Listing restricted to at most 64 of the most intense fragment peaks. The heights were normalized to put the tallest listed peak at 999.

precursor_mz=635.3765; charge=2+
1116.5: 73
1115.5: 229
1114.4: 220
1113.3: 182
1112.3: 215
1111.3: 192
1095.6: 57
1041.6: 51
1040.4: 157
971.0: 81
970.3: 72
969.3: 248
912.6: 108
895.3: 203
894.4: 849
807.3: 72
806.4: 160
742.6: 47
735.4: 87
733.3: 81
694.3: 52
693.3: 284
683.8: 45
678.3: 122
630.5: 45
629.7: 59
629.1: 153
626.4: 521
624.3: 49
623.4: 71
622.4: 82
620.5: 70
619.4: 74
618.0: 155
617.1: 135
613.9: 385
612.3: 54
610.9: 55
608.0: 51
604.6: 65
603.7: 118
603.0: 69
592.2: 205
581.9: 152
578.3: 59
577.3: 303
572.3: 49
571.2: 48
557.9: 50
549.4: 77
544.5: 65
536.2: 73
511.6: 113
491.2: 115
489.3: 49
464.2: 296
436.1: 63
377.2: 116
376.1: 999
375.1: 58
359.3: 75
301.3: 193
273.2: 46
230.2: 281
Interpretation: (tmt)-AYLTTDK(tmt) (secure)
Modified residues: a TMT 6/10/11-plex tag on the N-terminus and a TMT 6/10/11-plex tag on K7; Precursor error: +0.2 ppm; Explained intensity: 47%; Bond coverage: 5 of 6; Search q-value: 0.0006; Protein: N-acetylglucosamine-1-phosphotransferase subunits alpha/beta (Gnptab, Q69ZN6); Residues: 210-216; Taxon: Mus musculus; Neutral mass: 1268.738 Da; Order not fixed by the main ion series: A1-Y2
Fragment annotation: 273.2 = a1, 376.1 = y1, 377.2 = y1 isotope, 436.1 = a2, 464.2 = b2, 491.2 = y2, 577.3 = b3, 578.3 = b3 isotope, 592.2 = y3, 626.4 = p-H2O++, 678.3 = b4, 693.3 = y4, 694.3 = y4 isotope, 806.4 = y5, 807.3 = y5 isotope, 894.4 = b6, 895.3 = b6 isotope

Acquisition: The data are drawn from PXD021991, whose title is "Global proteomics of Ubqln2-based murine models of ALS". The study covers Homo sapiens and Mus musculus. The protease used was trypsin. Frag. method: CID. Fragment masses are of low resolution, good to about 0.5 m/z.